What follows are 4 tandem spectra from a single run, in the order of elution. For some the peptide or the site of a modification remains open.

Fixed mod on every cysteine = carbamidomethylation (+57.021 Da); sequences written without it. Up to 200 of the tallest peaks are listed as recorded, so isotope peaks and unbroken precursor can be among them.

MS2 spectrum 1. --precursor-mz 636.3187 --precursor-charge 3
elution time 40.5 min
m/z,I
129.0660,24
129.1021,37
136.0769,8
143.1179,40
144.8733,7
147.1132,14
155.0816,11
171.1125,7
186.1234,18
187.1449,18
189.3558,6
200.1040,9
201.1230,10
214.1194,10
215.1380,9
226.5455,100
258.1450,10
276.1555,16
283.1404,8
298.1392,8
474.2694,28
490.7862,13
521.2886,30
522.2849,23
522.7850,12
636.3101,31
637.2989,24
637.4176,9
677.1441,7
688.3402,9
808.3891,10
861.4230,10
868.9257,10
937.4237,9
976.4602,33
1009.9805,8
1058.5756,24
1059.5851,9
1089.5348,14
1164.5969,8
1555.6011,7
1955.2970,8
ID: AVDTVEQKVEFVNGDEK (probable)
Molecular formula: C82H131N21O31
Explained intensity: 23%
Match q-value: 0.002
Measured neutral mass: 1905.934 Da
Ion assignments: y1+ at 147.1132 | y2+ at 276.1555 | y7+ at 808.3891 | y8+ at 937.4237 | y10+ at 1164.5969 | y15++ at 868.9257 | b2+ at 171.1125 | y1-H2O+ at 129.1021 | a2+ at 143.1179 | a3+ at 258.1450

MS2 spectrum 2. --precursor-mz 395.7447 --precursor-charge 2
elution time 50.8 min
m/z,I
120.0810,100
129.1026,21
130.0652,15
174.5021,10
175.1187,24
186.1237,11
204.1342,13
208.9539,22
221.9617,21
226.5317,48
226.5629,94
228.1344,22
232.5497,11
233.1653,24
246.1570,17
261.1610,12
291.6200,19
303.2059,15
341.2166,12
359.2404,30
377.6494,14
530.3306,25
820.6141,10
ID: FLLNVGK (uncertain)
Measured neutral mass: 789.475 Da
Ion assignments: y2+ at 204.1342 | y3+ at 303.2059 | y5+ at 530.3306 | b2+ at 261.1610 | y1-H2O+ at 129.1026 | y2-H2O+ at 186.1237 | a2+ at 233.1653 | int LLN at 341.2166 | immonium F at 120.0810

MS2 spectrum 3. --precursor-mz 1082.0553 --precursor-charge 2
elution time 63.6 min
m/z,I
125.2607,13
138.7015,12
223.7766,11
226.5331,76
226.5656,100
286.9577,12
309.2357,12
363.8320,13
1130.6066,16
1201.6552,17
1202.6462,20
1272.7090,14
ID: SFTPAASQTAASSASPVNSLIR (uncertain)
Measured neutral mass: 2162.096 Da
Ion assignments: y11+ at 1130.6066 | y12+ at 1201.6552 | y13+ at 1272.7090

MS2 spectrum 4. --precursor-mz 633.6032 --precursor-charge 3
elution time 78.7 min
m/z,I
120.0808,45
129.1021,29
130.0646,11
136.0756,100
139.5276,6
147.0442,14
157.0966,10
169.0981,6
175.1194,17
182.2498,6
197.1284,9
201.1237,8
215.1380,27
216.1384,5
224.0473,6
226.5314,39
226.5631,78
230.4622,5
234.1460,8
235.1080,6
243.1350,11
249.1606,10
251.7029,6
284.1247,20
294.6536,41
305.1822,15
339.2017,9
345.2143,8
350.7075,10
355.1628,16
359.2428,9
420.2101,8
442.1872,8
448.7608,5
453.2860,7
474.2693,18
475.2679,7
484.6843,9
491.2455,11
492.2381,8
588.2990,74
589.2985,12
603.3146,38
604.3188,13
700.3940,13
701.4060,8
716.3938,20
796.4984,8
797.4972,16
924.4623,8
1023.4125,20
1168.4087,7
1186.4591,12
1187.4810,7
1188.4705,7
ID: none found
Measured neutral mass: 1897.788 Da

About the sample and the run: Species: Fomitopsis pinicola. Digestion of the proteins employed trypsin. The mass spectrometer was Orbitrap Exploris 480.